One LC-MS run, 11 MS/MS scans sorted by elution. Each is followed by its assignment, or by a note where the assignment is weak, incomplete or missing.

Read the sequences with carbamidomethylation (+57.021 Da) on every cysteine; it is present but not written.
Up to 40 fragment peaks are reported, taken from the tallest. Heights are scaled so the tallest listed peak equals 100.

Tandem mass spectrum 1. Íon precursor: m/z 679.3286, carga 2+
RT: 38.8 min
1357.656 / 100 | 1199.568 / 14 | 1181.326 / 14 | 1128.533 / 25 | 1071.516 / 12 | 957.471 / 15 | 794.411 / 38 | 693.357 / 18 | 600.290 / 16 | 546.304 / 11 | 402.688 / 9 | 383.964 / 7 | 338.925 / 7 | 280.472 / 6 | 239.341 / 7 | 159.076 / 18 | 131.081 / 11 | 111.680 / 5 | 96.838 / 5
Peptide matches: {"SAAGNYTFNERK": "almost certain, 99%"}
Calculated mass: 1356.6422 Da; Mass error: +0.3 ppm; Backbone bonds with an ion: 7 of 11; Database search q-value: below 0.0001; Neutral mass: 1356.643 Da; Stretches of unproven order: S1-A2, N9-K12
Peak identities: 131.081 -> a2, 159.076 -> b2, 546.304 -> y4, 600.290 -> y10²⁺, 693.357 -> y5, 794.411 -> y6, 957.471 -> y7, 1071.516 -> y8, 1128.533 -> y9, 1199.568 -> y10

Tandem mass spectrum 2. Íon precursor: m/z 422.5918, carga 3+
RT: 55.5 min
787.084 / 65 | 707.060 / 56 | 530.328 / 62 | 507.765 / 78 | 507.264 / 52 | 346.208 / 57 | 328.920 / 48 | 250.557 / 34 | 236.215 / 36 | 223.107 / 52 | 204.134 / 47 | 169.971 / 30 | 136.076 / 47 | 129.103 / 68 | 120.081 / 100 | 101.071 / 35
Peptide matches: {"TPKPIAQALAAGK": "highly likely, 90%"}
Calculated mass: 1264.7503 Da; Mass error: +2.6 ppm; Backbone bonds with an ion: 3 of 12; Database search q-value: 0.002; Neutral mass: 1264.754 Da; Stretches of unproven order: T1-Q7, A8-L9, G12-K13
Peak identities: 101.071 -> imm(Q), 129.103 -> y1-H2O, 204.134 -> y2, 346.208 -> y4, 530.328 -> y6

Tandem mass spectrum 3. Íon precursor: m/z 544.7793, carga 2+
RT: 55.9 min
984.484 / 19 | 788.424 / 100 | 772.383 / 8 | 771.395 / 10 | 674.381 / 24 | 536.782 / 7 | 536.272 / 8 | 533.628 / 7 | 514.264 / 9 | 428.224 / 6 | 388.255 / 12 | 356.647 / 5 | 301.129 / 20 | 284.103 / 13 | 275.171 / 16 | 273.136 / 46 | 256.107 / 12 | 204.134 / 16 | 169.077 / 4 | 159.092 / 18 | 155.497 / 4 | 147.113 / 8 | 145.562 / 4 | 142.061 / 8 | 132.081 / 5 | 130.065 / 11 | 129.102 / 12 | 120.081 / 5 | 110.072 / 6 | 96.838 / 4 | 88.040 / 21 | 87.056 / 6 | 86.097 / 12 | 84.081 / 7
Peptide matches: {"NWNSAQLAGK": "almost certain, 99%"}
Calculated mass: 1087.5411 Da; Mass error: +2.7 ppm; Backbone bonds with an ion: 6 of 9; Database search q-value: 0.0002; Neutral mass: 1087.544 Da; Stretches of unproven order: N1-W2, S4-Q6
Peak identities: 84.081 -> imm(K-NH3), 86.097 -> imm(L/I), 87.056 -> a1, 129.102 -> y1-H2O, 147.113 -> y1, 159.092 -> imm(W), 204.134 -> y2, 273.136 -> a2, 275.171 -> y3, 284.103 -> b2-NH3, 301.129 -> b2, 388.255 -> y4, 674.381 -> y7, 771.395 -> y8-NH3, 788.424 -> y8

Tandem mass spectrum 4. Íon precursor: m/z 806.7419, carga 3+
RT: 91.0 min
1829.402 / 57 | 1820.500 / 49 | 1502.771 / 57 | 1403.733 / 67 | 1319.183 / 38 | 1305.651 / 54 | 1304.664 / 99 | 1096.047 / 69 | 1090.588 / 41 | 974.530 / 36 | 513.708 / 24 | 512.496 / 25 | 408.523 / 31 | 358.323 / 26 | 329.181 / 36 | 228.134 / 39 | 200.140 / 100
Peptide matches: {"NITCAEGGIVVTDNPQFADKLR": "highly likely, 90%"}
Calculated mass: 2417.2009 Da; Mass error: +1.2 ppm; Backbone bonds with an ion: 6 of 21; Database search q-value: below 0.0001; Neutral mass: 2417.204 Da; Stretches of unproven order: N1-I2, C4-I9, T12-N14, P15-R22
Peak identities: 200.140 -> a2, 228.134 -> b2, 329.181 -> b3, 974.530 -> y8, 1096.047 -> y20²⁺, 1304.664 -> y11, 1403.733 -> y12, 1502.771 -> y13

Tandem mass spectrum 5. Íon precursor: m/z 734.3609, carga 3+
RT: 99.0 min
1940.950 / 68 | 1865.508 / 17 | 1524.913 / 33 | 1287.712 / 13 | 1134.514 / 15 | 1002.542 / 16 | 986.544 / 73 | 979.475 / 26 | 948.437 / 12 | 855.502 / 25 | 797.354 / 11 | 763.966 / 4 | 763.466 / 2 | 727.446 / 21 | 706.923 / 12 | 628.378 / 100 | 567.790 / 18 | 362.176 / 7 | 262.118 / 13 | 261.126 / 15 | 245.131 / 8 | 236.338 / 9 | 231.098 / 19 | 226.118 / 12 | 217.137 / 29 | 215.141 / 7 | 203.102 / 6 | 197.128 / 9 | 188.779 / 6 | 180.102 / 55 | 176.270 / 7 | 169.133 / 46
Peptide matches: {"LM(ox)TEFNYNSVMQVPRVEK": "highly likely, 90%"}
Calculated mass: 2200.0657 Da; Mass error: -2.2 ppm; Backbone bonds with an ion: 6 of 17; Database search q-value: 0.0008; Neutral mass: 2200.061 Da; Stretches of unproven order: L1-M2, E4-V10, P14-K18
Peak identities: 197.128 -> b2-CH4SO, 203.102 -> TE-CO internal, 231.098 -> TE internal, 261.126 -> b2, 262.118 -> FN internal, 362.176 -> b3, 628.378 -> y5, 727.446 -> y6, 855.502 -> y7, 986.544 -> y8, 1940.950 -> y16

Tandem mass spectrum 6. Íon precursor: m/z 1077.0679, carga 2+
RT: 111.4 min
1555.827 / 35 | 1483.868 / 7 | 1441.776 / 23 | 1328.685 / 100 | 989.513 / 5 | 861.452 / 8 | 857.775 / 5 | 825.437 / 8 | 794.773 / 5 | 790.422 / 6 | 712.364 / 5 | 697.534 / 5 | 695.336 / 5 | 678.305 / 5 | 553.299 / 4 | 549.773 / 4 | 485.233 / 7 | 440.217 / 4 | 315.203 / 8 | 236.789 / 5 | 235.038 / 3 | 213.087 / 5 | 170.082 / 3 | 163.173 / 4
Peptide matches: {"AGLNEINLPELQAGSSIMPAK": "highly likely, 90%"}
Calculated mass: 2152.1198 Da; Mass error: +0.7 ppm; Backbone bonds with an ion: 8 of 20; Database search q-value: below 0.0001; Neutral mass: 2152.121 Da; Stretches of unproven order: A1-E5, P9-L11, G14-M18, P19-K21
Peak identities: 315.203 -> y3, 485.233 -> b5, 695.336 -> b7-NH3, 712.364 -> b7, 790.422 -> y8, 825.437 -> b8, 861.452 -> y9, 989.513 -> y10, 1328.685 -> y13, 1441.776 -> y14, 1555.827 -> y15

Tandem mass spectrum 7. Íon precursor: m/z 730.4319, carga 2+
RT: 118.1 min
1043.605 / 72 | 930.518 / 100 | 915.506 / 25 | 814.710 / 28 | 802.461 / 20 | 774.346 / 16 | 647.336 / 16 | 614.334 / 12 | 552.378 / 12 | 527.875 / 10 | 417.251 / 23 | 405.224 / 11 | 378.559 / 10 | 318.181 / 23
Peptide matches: {"AVFVLGAGVDAILSK": "highly likely, 90%"}
Calculated mass: 1458.8446 Da; Mass error: +3.2 ppm; Backbone bonds with an ion: 4 of 14; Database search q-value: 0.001; Neutral mass: 1458.849 Da; Stretches of unproven order: A1-F3, G6-A7, G8-K15
Peak identities: 318.181 -> b3, 417.251 -> b4, 802.461 -> y8, 930.518 -> y10, 1043.605 -> y11

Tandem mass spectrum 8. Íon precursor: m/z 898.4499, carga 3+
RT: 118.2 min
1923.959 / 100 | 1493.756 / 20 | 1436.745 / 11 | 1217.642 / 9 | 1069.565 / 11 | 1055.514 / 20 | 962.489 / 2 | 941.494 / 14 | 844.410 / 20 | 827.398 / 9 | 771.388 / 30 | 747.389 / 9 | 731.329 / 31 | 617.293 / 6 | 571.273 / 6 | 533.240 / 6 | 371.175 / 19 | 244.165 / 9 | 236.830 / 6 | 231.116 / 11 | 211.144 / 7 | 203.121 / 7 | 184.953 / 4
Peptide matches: {"GGVPICWPWFGPAAQQGLPSHGFAR": "highly likely, 90%"}
Calculated mass: 2692.3121 Da; Mass error: +5.8 ppm; Backbone bonds with an ion: 7 of 24; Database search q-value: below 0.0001; Neutral mass: 2692.328 Da; Stretches of unproven order: G1-C6, P8-F10, P12-Q15, G17-L18, P19-R25
Peak identities: 211.144 -> PI internal, 371.175 -> PIC internal, 747.389 -> y15²⁺, 771.388 -> y7, 941.494 -> y9, 962.489 -> y18²⁺, 1055.514 -> y19²⁺, 1069.565 -> y10, 1436.745 -> y14, 1493.756 -> y15, 1923.959 -> y18

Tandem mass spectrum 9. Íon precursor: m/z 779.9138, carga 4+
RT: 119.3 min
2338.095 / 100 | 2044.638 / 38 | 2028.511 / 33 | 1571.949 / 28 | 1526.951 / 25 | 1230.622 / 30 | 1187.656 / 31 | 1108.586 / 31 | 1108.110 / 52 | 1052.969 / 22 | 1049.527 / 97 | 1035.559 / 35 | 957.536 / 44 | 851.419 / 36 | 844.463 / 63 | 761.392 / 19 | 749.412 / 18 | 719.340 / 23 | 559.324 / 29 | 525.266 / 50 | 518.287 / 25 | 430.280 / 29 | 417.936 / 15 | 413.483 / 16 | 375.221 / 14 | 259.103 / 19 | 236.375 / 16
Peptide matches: {"AAAFEGELIPASQIDRLATLPTYEEAIAR": "about even, 60%", "anything else": "about even, 40%"}
Neutral mass: 3115.626 Da
Peak identities: 430.280 -> y4, 525.266 -> y9²⁺, 559.324 -> y5, 851.419 -> y7, 1049.527 -> y9, 1108.110 -> y20²⁺

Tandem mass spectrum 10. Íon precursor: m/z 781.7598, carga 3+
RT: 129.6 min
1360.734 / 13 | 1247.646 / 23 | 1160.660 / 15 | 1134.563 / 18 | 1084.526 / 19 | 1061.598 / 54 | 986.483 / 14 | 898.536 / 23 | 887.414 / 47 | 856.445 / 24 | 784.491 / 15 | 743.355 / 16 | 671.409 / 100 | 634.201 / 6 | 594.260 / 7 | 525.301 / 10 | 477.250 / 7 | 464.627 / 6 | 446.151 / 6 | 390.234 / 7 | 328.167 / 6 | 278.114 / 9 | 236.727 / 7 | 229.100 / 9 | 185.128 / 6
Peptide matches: {"AIIDSADGLPMVVYNIPALSGVK": "highly likely, 90%"}
Calculated mass: 2342.2556 Da; Mass error: +0.9 ppm; Backbone bonds with an ion: 10 of 22; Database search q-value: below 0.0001; Neutral mass: 2342.258 Da; Stretches of unproven order: A1-I2, I3-G8, P10-M11, P17-L19, S20-K23
Peak identities: 185.128 -> b2, 229.100 -> PM internal, 278.114 -> YN internal, 328.167 -> PMV internal, 390.234 -> y4, 525.301 -> PALSGV internal, 671.409 -> y7, 743.355 -> b8, 784.491 -> y8, 856.445 -> b9, 898.536 -> y9, 1061.598 -> y10, 1084.526 -> b11, 1160.660 -> y11

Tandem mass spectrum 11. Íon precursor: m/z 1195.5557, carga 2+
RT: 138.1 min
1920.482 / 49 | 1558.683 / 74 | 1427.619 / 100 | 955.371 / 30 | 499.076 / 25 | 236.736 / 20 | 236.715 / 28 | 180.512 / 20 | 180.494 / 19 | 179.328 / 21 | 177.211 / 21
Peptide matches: {"NLTGFWIMPDTGFSFDDADLK": "about even, 60%", "anything else": "about even, 40%"}
Neutral mass: 2389.097 Da
Peak identities: 1427.619 -> y13, 1558.683 -> y14

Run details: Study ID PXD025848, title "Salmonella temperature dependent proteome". The material is from Salmonella enterica subsp. enterica serovar Typhimurium str. 14028S. The study examines how Salmonella Typhimurium adapts its proteome to growth outside the host, combining nutrient-rich (LB) or minimal (PCN) medium with growth temperatures from 8 °C to 37 °C. Whole-cell lysates of wild-type cultures at late-log phase were analysed by label-free quantification, with three biological replicates per condition. Each lower temperature was compared with 37 °C in the same medium. Experimental condition: strain: 14028s (NCTC 12023); genotype: wild type; material: whole cell lysate; treatment: growth temperature 20 °C; medium: LB medium. Proteolytic enzyme: trypsin. The measurements were made on Q Exactive.